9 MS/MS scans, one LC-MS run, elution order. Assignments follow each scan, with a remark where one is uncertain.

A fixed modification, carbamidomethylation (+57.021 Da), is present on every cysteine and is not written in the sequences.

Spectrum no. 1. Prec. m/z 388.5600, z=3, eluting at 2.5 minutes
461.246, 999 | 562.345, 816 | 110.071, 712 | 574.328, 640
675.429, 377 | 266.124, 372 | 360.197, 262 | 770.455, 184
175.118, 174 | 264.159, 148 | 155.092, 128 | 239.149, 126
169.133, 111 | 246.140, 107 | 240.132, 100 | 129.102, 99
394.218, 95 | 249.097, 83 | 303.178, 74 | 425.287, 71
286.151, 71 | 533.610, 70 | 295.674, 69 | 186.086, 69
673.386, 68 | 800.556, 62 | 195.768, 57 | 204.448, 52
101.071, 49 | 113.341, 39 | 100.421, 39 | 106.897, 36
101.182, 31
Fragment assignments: 175.118 = y1 +R, 303.178 = y2 +Q, 360.197 = y3 +G, 461.246 = y4 +T, 574.328 = y5 +L, 770.455 = y7 +PV, 266.124 = b2 +HQ, 394.218 = b3 +K, 246.140 = b4^2+ +P, 295.674 = b5^2+ +V, 286.151 = y2-17, 249.097 = b2-17, 186.086 = internal GQ, 101.071 = Q immonium, 110.071 = H immonium
Best match: HQKPVLTGQR (near certain, 99%)
Modified residues: none | Chemical formula: C50H86N18O14 | Calculated monoisotopic mass: 1162.6571 Da | Stretches of unproven order: H1-Q2

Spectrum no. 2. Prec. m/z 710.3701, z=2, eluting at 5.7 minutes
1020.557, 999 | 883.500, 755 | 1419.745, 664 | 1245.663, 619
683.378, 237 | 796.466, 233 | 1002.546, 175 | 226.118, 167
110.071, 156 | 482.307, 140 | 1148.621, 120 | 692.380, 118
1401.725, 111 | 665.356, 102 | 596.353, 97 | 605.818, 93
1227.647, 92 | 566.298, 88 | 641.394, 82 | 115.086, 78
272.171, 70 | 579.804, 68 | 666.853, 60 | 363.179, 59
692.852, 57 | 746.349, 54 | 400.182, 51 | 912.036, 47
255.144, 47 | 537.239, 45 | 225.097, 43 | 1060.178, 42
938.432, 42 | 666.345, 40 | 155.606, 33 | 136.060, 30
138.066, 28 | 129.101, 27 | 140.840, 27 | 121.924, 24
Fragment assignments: 272.171 = y2 +PR, 482.307 = y4 +PL, 596.353 = y5 +N, 683.378 = y6 +S, 796.466 = y7 +L, 883.500 = y8 +S, 1020.557 = y9 +H, 1148.621 = y10 +Q, 1245.663 = y11 +P, 666.853 = y12^2+ +S, 400.182 = b4, 537.239 = b5 +H, 938.432 = b9, 255.144 = y2-17, 1002.546 = y9-18, 566.298 = y10-17^2+, 1227.647 = y11-18, 225.097 = internal HS, 226.118 = internal PQ, 363.179 = internal PQH, 110.071 = H immonium
Best match: SSPQHSLSNPLPR (near certain, 99%)
Modified residues: none | Chemical formula: C60H98N20O20 | Calculated monoisotopic mass: 1418.7266 Da | Stretches of unproven order: P10-L11, P12-R13

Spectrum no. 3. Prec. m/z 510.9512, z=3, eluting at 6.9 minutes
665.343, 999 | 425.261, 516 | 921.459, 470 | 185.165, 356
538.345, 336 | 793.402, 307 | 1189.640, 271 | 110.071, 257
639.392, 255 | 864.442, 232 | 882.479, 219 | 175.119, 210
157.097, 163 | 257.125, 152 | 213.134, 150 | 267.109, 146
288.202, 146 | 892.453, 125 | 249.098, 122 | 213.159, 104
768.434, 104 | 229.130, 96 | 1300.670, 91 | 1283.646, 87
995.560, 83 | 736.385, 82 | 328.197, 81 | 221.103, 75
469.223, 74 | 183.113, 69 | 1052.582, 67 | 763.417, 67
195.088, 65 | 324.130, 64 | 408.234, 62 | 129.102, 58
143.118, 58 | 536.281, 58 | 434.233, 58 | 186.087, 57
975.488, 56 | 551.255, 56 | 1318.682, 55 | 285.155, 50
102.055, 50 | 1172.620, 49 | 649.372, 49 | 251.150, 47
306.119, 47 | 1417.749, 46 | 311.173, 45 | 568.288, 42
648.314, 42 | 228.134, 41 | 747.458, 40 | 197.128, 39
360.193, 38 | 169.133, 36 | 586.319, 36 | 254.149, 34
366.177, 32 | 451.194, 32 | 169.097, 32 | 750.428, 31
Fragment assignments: 175.119 = y1 +R, 288.202 = y2 +I, 425.261 = y3 +H, 213.134 = y3^2+, 538.345 = y4 +I, 639.392 = y5 +T, 768.434 = y6 +E, 882.479 = y7 +N, 995.560 = y8 +L, 1052.582 = y9 +G, 1189.640 = y10 +H, 1318.682 = y11 +E, 1417.749 = y12 +V, 213.159 = b2 +LV, 536.281 = b5 +EHG, 649.372 = b6 +L, 892.453 = b8 +NE, 408.234 = y3-17, 750.428 = y6-18, 1172.620 = y10-17, 586.319 = y10-18^2+, 1300.670 = y11-18, 975.488 = b9-18, 185.165 = a2, 195.088 = internal HG, 228.134 = internal LN, 249.098 = internal EH-18, 251.150 = internal IH, 267.109 = internal EH, 285.155 = internal GLN, 306.119 = internal EHG-18, 324.130 = internal EHG, 366.177 = internal VEH, 102.055 = E immonium, 110.071 = H immonium
Best match: LVEHGLNETIHIR (near certain, 99%)
Modified residues: none | Chemical formula: C67H111N21O20 | Calculated monoisotopic mass: 1529.8314 Da | Stretches of unproven order: none

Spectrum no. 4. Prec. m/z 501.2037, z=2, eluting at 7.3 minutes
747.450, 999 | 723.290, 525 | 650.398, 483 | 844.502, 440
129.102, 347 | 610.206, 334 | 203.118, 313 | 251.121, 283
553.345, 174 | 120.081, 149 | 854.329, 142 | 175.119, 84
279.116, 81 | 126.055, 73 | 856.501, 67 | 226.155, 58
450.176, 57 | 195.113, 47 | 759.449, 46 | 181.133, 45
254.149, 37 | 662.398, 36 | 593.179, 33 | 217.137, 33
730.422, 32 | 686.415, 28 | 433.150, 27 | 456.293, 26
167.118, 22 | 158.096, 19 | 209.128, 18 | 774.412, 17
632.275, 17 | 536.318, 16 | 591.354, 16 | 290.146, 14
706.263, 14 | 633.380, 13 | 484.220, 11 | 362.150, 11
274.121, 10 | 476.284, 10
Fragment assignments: 175.119 = y1 +R, 290.146 = y2 +D, 450.176 = y3 +C, 610.206 = y4 +C, 723.290 = y5 +I, 362.150 = y5^2+, 854.329 = y6 +M, 279.116 = b2 +FM, 433.150 = y3-17, 593.179 = y4-17, 706.263 = y5-17, 251.121 = a2, 120.081 = F immonium
Best match: FMICCDR (near certain, 99%)
Modified residues: only the fixed ones | Chemical formula: C40H64N12O12S3 | Calculated monoisotopic mass: 1000.3929 Da | Stretches of unproven order: none

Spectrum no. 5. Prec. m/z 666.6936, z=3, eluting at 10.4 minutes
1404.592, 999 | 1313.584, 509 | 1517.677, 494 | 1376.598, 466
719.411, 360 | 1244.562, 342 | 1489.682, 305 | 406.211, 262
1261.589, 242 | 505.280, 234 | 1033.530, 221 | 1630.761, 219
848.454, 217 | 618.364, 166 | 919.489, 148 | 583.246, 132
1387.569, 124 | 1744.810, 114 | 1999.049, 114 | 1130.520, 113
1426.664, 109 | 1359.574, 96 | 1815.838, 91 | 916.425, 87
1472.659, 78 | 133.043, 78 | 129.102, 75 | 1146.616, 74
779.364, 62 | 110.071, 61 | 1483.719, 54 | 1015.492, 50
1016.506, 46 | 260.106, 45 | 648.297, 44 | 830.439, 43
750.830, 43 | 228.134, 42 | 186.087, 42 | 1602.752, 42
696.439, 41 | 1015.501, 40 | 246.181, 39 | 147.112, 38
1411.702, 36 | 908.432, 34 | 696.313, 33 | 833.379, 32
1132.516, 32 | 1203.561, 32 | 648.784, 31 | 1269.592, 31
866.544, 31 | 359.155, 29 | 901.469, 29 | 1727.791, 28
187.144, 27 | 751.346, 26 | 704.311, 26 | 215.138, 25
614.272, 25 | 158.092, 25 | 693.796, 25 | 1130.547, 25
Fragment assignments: 147.112 = y1 +K, 696.313 = y6, 833.379 = y7 +H, 1132.516 = y10 +VAE, 1203.561 = y11 +A, 696.439 = b7, 866.544 = b9 +VA, 129.102 = y1-18, 110.071 = H immonium
Best match: KANVVALVAVAEHSGEFEK (likely, 75%); else NALESLKQHQETINMLK as its M+1 isotope (long shot, 10%)
More than one peptide fits the precursor and some of the fragments.

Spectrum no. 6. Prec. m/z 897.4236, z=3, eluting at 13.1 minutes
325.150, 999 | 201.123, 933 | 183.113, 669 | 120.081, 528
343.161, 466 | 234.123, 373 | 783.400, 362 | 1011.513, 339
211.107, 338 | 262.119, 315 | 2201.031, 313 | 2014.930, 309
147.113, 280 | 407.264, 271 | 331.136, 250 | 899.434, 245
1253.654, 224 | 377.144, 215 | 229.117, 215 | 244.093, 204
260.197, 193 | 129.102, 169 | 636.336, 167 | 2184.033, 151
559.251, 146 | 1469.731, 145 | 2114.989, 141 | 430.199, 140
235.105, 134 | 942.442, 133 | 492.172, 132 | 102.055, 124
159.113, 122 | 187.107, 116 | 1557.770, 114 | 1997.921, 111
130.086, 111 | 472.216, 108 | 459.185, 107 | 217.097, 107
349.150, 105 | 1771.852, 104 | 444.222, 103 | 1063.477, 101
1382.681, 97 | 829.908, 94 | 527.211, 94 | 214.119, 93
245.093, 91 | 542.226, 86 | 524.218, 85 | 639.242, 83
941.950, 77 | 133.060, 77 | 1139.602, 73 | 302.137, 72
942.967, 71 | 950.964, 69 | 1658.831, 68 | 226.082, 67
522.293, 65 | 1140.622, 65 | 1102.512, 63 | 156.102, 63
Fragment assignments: 147.113 = y1 +K, 260.197 = y2 +I, 407.264 = y3 +F, 522.293 = y4 +D, 636.336 = y5 +N, 783.400 = y6 +F, 1011.513 = y8 +ID, 1139.602 = y9 +K, 1253.654 = y10 +N, 1382.681 = y11 +E, 1469.731 = y12 +S, 1771.852 = y15 +NTS, 2014.930 = y17 +DQ, 2201.031 = y19 +SV, 229.117 = b2 +EV, 343.161 = b3 +N, 129.102 = y1-18, 130.086 = y1-17, 941.950 = y16-17^2+, 1997.921 = y17-17, 2184.033 = y19-17, 211.107 = b2-18, 325.150 = b3-18, 472.216 = b4-18, 559.251 = b5-18, 102.055 = a1, 201.123 = a2, 159.113 = internal SV-28, 187.107 = internal SV, 214.119 = internal VN, 234.123 = internal NF-28, 244.093 = internal DQ, 262.119 = internal NF, 302.137 = internal SVD, 349.150 = internal NFS, 377.144 = internal DFN, 459.185 = internal DQNT, 492.172 = internal DFND, 120.081 = F immonium
Best match: EVNFSVDQNTSSENKIDFNDFIK (near certain, 99%)
Modified residues: none | Chemical formula: C117H176N30O43 | Calculated monoisotopic mass: 2689.2508 Da | Stretches of unproven order: E1-V2, S5-V6, D7-Q8, N9-S11, I16-D17

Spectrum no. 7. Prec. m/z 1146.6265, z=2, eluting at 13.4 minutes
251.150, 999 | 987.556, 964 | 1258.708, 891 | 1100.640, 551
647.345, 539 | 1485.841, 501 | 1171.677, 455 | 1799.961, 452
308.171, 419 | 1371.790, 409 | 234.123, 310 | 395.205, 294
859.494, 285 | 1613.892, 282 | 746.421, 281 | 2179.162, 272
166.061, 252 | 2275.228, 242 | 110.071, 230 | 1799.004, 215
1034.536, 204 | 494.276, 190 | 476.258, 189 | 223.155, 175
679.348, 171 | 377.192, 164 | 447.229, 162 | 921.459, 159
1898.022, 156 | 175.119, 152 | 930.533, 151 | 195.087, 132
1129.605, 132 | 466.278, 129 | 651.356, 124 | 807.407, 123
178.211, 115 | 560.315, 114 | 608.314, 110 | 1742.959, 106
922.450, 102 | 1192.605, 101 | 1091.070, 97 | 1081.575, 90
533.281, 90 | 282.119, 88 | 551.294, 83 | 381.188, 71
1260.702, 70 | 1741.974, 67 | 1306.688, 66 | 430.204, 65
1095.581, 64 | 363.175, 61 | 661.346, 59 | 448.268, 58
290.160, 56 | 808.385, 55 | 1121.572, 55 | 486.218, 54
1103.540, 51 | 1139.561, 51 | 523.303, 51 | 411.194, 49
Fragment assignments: 175.119 = y1 +R, 447.229 = y4 +SNA, 560.315 = y5 +L, 647.345 = y6 +S, 746.421 = y7 +V, 859.494 = y8 +L, 930.533 = y9 +A, 987.556 = y10 +G, 1100.640 = y11 +L, 1171.677 = y12 +A, 1258.708 = y13 +S, 1371.790 = y14 +L, 1485.841 = y15 +N, 1613.892 = y16 +Q, 1741.974 = y18 +GA, 1799.004 = y19 +G, 1898.022 = y20 +V, 2179.162 = y23 +HGS, 251.150 = b2 +LH, 308.171 = b3 +G, 395.205 = b4 +S, 494.276 = b5 +V, 551.294 = b6 +G, 608.314 = b7 +G, 679.348 = b8 +A, 807.407 = b9 +Q, 921.459 = b10 +N, 1034.536 = b11 +L, 1121.572 = b12 +S, 1192.605 = b13 +A, 430.204 = y4-17, 1081.575 = y23-17^2+, 290.160 = b3-18, 377.192 = b4-18, 476.258 = b5-18, 533.281 = b6-18, 661.346 = b8-18, 1103.540 = b12-18, 223.155 = a2, 466.278 = a5, 651.356 = a8, 195.087 = internal HG, 282.119 = internal HGS, 381.188 = internal HGSV, 110.071 = H immonium
Best match: LHGSVGGAQNLSALGALVSLSNAR (near certain, 99%)
Modified residues: none | Chemical formula: C97H166N32O32 | Calculated monoisotopic mass: 2291.2346 Da | Stretches of unproven order: S21-A23

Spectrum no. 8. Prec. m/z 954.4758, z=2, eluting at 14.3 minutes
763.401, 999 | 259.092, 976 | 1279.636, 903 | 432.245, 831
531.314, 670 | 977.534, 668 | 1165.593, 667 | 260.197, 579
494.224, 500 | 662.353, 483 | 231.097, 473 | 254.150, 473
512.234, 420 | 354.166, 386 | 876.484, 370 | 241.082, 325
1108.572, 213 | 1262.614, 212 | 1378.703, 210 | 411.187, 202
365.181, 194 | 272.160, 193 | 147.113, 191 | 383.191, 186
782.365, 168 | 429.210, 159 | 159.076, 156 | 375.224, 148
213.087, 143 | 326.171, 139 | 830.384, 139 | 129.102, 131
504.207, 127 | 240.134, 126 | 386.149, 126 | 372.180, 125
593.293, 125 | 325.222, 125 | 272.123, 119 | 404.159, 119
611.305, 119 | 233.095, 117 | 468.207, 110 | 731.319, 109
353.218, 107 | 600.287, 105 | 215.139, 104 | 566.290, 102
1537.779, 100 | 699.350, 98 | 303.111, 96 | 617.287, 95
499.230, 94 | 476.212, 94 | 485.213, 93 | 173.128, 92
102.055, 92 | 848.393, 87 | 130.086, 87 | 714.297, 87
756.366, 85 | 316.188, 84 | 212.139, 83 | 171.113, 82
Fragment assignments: 147.113 = y1 +K, 260.197 = y2 +L, 375.224 = y3 +D, 432.245 = y4 +G, 531.314 = y5 +V, 662.353 = y6 +M, 763.401 = y7 +T, 876.484 = y8 +I, 977.534 = y9 +T, 1108.572 = y10 +M, 1165.593 = y11 +G, 1279.636 = y12 +N, 1378.703 = y13 +V, 259.092 = b2 +EE, 372.180 = b3 +L, 129.102 = y1-18, 130.086 = y1-17, 1262.614 = y12-17, 241.082 = b2-18, 354.166 = b3-18, 411.187 = b4-18, 512.234 = b5-18, 611.305 = b6-18, 782.365 = b8-18, 102.055 = a1, 231.097 = a2, 159.076 = internal GT, 171.113 = internal LG, 215.139 = internal TI, 233.095 = internal MT, 254.150 = internal LGT-18, 272.123 = internal VGD, 272.160 = internal LGT, 303.111 = internal NGM, 316.188 = internal TIT, 404.159 = internal NGMT
Best match: EELGTVNGMTITMVGDLK (near certain, 99%)
Modified residues: none | Chemical formula: C80H138N20O29S2 | Calculated monoisotopic mass: 1906.9380 Da | Stretches of unproven order: G4-T5

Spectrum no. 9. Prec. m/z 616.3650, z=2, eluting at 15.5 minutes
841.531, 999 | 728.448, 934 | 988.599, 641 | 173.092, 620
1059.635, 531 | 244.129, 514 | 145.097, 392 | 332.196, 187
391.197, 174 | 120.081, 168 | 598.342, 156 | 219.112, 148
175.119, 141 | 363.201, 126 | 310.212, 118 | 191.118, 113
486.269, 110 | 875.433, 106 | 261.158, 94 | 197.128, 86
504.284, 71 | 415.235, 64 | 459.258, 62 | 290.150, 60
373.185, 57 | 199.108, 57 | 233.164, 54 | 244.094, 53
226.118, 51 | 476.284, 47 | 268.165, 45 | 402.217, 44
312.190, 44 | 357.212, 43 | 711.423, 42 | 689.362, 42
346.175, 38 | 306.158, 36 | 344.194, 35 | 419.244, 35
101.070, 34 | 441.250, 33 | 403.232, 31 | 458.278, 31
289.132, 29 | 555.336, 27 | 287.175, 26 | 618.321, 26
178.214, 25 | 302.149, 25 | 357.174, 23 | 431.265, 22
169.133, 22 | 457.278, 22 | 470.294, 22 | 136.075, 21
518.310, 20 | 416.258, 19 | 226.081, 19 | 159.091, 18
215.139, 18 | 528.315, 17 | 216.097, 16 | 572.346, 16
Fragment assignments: 175.119 = y1 +R, 306.158 = y2 +M, 419.244 = y3 +I, 518.310 = y4 +V, 728.448 = y6 +LP, 841.531 = y7 +L, 988.599 = y8 +F, 1059.635 = y9 +A, 173.092 = b2 +TA, 244.129 = b3 +A, 391.197 = b4 +F, 504.284 = b5 +L, 289.132 = y2-17, 402.217 = y3-17, 598.342 = y5-17, 711.423 = y6-17, 226.118 = b3-18, 373.185 = b4-18, 486.269 = b5-18, 145.097 = a2, 363.201 = a4, 476.284 = a5, 169.133 = internal PV-28, 191.118 = internal AF-28, 197.128 = internal PV, 219.112 = internal AF, 233.164 = internal FL-28, 261.158 = internal FL, 290.150 = internal AAF, 310.212 = internal LPV, 332.196 = internal AFL, 403.232 = internal AAFL, 441.250 = internal PVIM, 120.081 = F immonium
Best match: TAAFLLPVIMR (near certain, 99%)
Modified residues: none | Chemical formula: C58H98N14O13S | Calculated monoisotopic mass: 1230.7159 Da | Stretches of unproven order: T1-A2, L6-P7

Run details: Digested with trypsin. Spectra from Orbitrap Fusion Lumos.